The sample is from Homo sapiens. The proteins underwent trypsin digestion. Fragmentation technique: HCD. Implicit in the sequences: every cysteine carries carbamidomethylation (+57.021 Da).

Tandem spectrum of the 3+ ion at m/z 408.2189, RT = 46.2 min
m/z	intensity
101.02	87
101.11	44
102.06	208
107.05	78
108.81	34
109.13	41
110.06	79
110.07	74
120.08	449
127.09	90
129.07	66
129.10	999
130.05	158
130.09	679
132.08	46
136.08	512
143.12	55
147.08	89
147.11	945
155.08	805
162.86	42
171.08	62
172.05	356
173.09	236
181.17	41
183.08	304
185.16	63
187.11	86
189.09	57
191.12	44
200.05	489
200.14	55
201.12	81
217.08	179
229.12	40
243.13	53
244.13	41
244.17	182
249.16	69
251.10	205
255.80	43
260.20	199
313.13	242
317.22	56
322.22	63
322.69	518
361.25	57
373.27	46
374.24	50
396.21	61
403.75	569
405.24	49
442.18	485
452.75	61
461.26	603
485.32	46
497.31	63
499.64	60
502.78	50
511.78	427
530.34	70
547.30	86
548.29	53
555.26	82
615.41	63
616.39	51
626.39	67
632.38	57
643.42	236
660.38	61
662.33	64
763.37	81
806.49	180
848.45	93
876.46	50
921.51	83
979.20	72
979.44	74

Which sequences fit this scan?
EATDYLRNLK
Reliability: 0.99

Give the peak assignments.
m/z 101.11: K immonium
m/z 102.06: a1
m/z 129.10: y1-H2O
m/z 130.09: y1-NH3
m/z 136.08: Y immonium
m/z 147.11: y1
m/z 173.09: a2
m/z 183.08: b2-H2O
m/z 189.09: internal-TD-CO
m/z 217.08: internal-TD
m/z 260.20: y2
m/z 322.22: y5 2+
m/z 374.24: y3
m/z 403.75: y6 2+
m/z 452.75: y7-NH3 2+
m/z 461.26: y7 2+
m/z 502.78: y8-H2O 2+
m/z 511.78: y8 2+
m/z 530.34: y4
m/z 547.30: y9 2+
m/z 626.39: y5-NH3
m/z 643.42: y5
m/z 806.49: y6
m/z 921.51: y7

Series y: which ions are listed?
y1, y2, y3, y4, y5, y6, y7, y8 and y9.

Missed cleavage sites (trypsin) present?
Missed after R7; count 1.

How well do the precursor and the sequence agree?
Computed m/z 408.2191, giving -0.4 ppm error.

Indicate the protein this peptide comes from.
Dystonin (DST, Q03001), residues 816 to 825.